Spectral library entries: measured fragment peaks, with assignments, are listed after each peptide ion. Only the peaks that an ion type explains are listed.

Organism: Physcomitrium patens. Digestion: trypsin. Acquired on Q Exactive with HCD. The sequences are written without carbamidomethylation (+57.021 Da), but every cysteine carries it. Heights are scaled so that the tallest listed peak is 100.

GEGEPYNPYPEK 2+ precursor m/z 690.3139
[102.055,15] = Imm-E
[130.086,6] = y1-NH3
[136.076,8] = Imm-Y
[147.113,7] = y1
[159.076,46] = a2
[169.060,6] = b2-H2O
[187.071,100] = b2
[227.101,7] = EP internal
[233.128,14] = PY-CO internal
[244.092,43] = b3
[258.144,4] = y2-H2O
[261.123,10] = PY internal
[276.157,3] = y2
[345.140,12] = a4
[355.124,7] = b4-H2O
[373.134,10] = b4
[373.207,50] = y3
[375.167,19] = PYN internal
[472.216,5] = PYNP internal
[504.247,22] = y8^2
[536.271,6] = y4
[588.275,4] = y10-H2O^2
[633.326,35] = y5
[635.278,7] = PYNPY internal
[747.374,16] = y6
[910.423,11] = y7
[1007.486,68] = y8
[1193.538,13] = y10
Estimated confidence: very strong

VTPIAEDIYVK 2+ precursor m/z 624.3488
[129.102,14] = y1-H2O
[130.087,14] = y1-NH3
[136.076,16] = Imm-Y
[147.113,22] = y1
[173.128,46] = a2
[201.123,25] = b2
[246.181,11] = y2
[282.182,10] = PIA internal
[409.244,13] = y3
[429.195,7] = IAED internal
[522.327,11] = y4
[524.290,100] = y9^2
[526.249,16] = PIAED internal
[637.358,21] = y5
[639.339,10] = PIAEDI internal
[766.406,23] = y6
[837.438,92] = y7
[950.527,29] = y8
[1047.576,40] = y9
Estimated confidence: very strong